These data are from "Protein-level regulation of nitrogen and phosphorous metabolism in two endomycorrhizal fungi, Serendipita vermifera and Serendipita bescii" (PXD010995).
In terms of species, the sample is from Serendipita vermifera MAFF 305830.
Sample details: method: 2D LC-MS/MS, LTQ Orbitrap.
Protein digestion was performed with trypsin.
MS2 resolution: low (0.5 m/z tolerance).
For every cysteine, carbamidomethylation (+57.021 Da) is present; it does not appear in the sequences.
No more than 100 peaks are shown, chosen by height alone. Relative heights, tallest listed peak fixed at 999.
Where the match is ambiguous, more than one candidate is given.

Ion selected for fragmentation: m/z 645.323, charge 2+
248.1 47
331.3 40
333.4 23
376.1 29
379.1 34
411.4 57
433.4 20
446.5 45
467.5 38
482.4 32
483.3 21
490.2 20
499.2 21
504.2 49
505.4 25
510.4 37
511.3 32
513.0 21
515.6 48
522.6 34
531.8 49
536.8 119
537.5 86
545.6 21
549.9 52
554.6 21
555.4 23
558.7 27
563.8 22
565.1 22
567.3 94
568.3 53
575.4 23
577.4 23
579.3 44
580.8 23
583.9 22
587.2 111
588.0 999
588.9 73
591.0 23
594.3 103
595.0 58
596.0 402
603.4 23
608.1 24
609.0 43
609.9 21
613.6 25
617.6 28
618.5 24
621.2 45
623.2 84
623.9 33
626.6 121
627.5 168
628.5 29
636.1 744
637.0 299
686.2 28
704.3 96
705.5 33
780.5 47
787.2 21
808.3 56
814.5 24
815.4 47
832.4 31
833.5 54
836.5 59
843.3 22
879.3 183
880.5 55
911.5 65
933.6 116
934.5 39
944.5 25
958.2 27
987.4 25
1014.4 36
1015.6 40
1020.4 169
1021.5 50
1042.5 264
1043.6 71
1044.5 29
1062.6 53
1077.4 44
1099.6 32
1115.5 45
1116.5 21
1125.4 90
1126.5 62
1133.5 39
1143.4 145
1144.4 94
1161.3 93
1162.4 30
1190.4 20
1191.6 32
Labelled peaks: y2 248.1, y4 482.4, y8 911.5, y9 1062.6, y10 1133.5, y10^2+ 567.3, y11^2+ 596.0, b4 379.1, b6 608.1, b8 808.3, b9 879.3, b10 1042.5, b11 1143.4, b11-H2O 1125.4, p-H2O^2+ 636.1, b9 13C 880.5, b10 13C 1043.6, b11 13C 1144.4
Candidate sequences:
1. VGAETQSIAYTK + a sodium ion in place of a proton (+21.982 Da) (site open) [0.90]